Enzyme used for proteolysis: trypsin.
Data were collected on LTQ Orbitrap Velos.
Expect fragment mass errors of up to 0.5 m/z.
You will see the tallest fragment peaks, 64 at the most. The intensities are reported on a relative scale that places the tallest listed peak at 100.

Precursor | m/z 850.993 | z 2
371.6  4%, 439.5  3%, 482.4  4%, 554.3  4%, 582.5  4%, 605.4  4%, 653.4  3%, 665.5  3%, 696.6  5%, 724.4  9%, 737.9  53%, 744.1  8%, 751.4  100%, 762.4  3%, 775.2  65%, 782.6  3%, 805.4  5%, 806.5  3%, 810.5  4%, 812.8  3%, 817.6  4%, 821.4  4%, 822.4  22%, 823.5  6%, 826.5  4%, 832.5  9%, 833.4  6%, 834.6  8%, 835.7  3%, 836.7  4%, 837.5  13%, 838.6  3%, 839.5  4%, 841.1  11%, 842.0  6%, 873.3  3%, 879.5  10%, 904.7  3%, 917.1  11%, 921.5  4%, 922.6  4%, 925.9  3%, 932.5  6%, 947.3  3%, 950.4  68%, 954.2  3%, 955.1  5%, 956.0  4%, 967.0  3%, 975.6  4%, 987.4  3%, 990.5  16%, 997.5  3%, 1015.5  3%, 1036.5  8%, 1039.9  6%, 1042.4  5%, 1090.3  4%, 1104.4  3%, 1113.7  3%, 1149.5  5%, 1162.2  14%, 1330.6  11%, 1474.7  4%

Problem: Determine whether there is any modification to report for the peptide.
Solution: Negative.

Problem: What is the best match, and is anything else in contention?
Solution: LIPDIIDVAPPWPVR
Est. probability: 0.99

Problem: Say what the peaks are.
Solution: 665.5: b6, 737.9: y13^2+, 751.4: y6, 762.4: b7-H2O, 805.4: y7-NH3, 806.5: y7-NH3 M+1, 822.4: y7, 823.5: y7 M+1, 879.5: b8, 921.5: y8, 932.5: b9-H2O, 950.4: b9, 1036.5: y9, 1149.5: y10, 1330.6: b12, 1474.7: y13

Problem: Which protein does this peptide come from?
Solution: Uncharacterized protein (BEMITA_LOCUS6528, A0A9P0AAM0), residues 251 to 265.

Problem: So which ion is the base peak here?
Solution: For m/z 751.4, the assignment is y6: the last 6 residues (PPWPVR), charge 1+.

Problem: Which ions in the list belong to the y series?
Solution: y6, y7, y8, y9, y10 and y13.

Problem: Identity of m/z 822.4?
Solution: At m/z 822.4: y7, corresponding to the last 7 residues (APPWPVR), charge 1+.